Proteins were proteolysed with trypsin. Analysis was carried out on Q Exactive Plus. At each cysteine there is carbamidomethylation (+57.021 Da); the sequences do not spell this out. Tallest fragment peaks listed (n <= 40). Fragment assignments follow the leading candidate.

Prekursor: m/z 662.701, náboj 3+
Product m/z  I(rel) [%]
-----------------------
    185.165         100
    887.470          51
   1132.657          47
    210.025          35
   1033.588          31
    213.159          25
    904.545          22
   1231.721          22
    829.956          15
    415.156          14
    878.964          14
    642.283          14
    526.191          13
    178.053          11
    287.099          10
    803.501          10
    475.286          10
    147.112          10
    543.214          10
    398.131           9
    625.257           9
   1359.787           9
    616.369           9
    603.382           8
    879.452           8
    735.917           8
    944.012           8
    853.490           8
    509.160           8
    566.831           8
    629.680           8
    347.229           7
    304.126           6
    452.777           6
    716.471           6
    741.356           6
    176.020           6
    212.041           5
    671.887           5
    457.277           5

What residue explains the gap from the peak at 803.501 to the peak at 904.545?
The difference is 101.044, which corresponds to threonine (T), residue mass 101.048.

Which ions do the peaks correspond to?
y(1) +K	147.112
y(3) +TV	347.229
y(4) +Q	475.286
y(5) +K	603.382
y(6) +L	716.471
y(7) +S	803.501
y(8) +T	904.545
y(8)^2	452.777
y(9) +E	1033.588
y(10) +V	1132.657
y(10)^2	566.831
y(11) +V	1231.721
y(11)^2	616.369
y(12) +Q	1359.787
y(15)^2 +GNQ	829.956
y(16)^2 +N(+0.98)	887.470
y(17)^2 +L	944.012
y(17)^3	629.680
b(2) +VL	213.159
y(4)-H2O	457.277
y(12)-NH3^2	671.887
y(13)-NH3^2	735.917
y(16)-NH3^2	878.964
a(2)	185.165
internal-N(+0.98)GN	287.099
internal-N(+0.98)GNQ	415.156

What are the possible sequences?
* VLN(+0.98)GNQQVVETSLKQTVK: 98%